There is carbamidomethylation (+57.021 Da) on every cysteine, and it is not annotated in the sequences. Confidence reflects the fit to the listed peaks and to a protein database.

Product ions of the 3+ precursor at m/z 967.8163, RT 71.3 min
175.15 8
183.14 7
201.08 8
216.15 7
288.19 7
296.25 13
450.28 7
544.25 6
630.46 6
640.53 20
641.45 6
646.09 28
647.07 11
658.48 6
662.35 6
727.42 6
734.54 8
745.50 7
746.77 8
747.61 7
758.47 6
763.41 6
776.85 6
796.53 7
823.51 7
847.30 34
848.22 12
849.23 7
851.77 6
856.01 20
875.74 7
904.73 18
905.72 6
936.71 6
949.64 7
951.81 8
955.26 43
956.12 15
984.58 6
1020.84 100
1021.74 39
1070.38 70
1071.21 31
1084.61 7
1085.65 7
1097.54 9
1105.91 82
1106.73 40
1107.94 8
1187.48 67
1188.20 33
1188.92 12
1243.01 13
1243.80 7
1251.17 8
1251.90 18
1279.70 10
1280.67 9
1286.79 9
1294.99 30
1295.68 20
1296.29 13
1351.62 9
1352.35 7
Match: VTLSQYAVMTDTVSDQSGTRPVQVYR
Match probability: 99%
Not ruled out: none
Modified residues: none | Formula: C124H201N35O43S | Bond coverage: 14 of 25 | From protein: Transmembrane protein (TGME49_241000, A0A125YQU7) | Location: 137-162 | Species: Toxoplasma gondii | Neutral mass: 2900.427 Da
Labelled peaks: 175.15 y1, 646.09 y11^2, 746.77 y13^2, 796.53 y14^2, 847.30 y15^2, 904.73 y16^2, 955.26 y17^2, 1020.84 y18^2, 1070.38 y19^2, 1105.91 y20^2, 1187.48 y21^2, 1251.17 y22^2, 1294.99 y23^2, 1351.62 y24^2, 201.08 b2, 763.41 b7, 183.14 b2-H2O, 296.25 b3-H2O, 745.50 b7-H2O

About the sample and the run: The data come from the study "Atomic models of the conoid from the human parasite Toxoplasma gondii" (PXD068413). Biological source: Toxoplasma gondii. Cleavage enzyme: trypsin. Data acquired on Orbitrap Eclipse. Fragment m/z values are accurate only to about 0.5.